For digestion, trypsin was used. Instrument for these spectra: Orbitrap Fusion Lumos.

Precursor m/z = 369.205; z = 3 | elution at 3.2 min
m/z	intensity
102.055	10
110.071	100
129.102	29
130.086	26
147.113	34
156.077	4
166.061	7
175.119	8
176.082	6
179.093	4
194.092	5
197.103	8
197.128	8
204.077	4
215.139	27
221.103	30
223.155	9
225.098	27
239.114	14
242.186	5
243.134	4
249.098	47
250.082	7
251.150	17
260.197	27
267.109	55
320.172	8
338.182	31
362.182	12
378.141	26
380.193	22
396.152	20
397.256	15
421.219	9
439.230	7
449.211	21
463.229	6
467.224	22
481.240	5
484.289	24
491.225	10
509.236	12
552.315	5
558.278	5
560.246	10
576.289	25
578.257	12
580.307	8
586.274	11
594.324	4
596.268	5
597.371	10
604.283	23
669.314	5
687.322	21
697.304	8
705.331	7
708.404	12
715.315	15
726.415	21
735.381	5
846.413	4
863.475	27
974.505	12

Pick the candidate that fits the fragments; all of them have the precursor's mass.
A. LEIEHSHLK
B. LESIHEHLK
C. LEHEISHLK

Selected: C, LEHEISHLK.

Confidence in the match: near certain, 99%
Fragment assignments:
102.06 imm. E
110.07 imm. H
129.10 y1-H2O
130.09 y1-NH3
147.11 y1
215.14 a2
242.19 y2-H2O
243.13 b2
260.20 y2
320.17 int ISH-H2O
338.18 int ISH
362.18 b3-H2O
378.14 int EHE-H2O
380.19 b3
396.15 int EHE
397.26 y3
467.22 int HEIS
481.24 a4
484.29 y4
491.23 b4-H2O
509.24 b4
597.37 y5
708.40 y6-H2O
726.42 y6
846.41 b7
863.48 y7
974.51 y8-H2O